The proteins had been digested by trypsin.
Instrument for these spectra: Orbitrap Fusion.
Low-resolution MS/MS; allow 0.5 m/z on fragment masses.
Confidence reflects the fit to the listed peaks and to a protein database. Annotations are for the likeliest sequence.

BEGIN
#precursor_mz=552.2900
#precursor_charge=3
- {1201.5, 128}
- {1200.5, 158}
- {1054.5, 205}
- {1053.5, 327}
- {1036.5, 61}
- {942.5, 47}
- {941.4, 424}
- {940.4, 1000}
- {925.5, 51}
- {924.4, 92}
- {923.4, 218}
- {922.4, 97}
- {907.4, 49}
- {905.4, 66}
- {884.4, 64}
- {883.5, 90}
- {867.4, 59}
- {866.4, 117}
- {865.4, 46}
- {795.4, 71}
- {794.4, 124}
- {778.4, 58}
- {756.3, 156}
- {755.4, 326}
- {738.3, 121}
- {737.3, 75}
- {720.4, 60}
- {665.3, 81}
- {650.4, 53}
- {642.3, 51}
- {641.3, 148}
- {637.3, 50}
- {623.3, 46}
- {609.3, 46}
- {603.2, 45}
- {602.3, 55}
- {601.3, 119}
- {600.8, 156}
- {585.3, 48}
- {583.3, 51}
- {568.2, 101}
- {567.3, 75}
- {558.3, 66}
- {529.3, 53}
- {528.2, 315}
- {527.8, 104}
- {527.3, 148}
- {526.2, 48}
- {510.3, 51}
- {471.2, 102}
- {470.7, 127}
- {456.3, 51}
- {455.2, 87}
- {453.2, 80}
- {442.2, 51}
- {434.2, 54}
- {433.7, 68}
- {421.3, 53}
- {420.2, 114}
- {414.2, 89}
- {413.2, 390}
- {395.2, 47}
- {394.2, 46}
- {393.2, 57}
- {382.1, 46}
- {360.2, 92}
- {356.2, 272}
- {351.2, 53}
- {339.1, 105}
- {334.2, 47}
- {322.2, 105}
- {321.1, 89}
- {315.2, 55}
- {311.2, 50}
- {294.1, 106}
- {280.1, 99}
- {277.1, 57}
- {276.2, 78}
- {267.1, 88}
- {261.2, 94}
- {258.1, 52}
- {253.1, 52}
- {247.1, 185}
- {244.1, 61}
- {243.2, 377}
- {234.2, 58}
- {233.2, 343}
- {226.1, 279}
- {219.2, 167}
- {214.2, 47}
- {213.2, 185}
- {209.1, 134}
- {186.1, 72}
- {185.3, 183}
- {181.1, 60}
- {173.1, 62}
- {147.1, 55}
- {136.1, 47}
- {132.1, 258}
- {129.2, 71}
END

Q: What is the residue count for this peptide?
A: The peptide has 14 residues.

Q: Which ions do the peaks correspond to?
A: y1 147.1 | y2 276.2 | y3 413.2 | y4 528.2 | y5 641.3 | y5^2 321.1 | y6 755.4 | y7 883.5 | y8 940.4 | y8^2 470.7 | y9 1053.5 | y9^2 527.3 | y10 1200.5 | y10^2 600.8 | y11^2 650.4 | b2 243.2 | b3 356.2 | b4 455.2 | y2-18 258.1 | y4-18 510.3 | y5-18 623.3 | y6-18 737.3 | y6-17 738.3 | y7-18 865.4 | y7-17 866.4 | y8-18 922.4 | y8-17 923.4 | y9-17 1036.5 | b2-17 226.1 | b3-17 339.1 | b5-17 585.3 | y3 M+1 414.2 | y4 M+1 529.3 | y5 M+1 642.3 | y6 M+1 756.3 | y7-17 M+1 867.4 | y7 M+1 884.4 | y8-17 M+1 924.4 | y8 M+1 941.4 | y9 M+1 1054.5 | y10 M+1 1201.5

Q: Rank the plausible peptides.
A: NQLVFIGQNLDHEK 99%

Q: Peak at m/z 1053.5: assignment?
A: For m/z 1053.5, the assignment is y9: the last 9 residues (IGQNLDHEK), charge 1+.

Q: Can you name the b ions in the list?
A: b2, b3 and b4.

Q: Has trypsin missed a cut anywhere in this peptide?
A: Zero.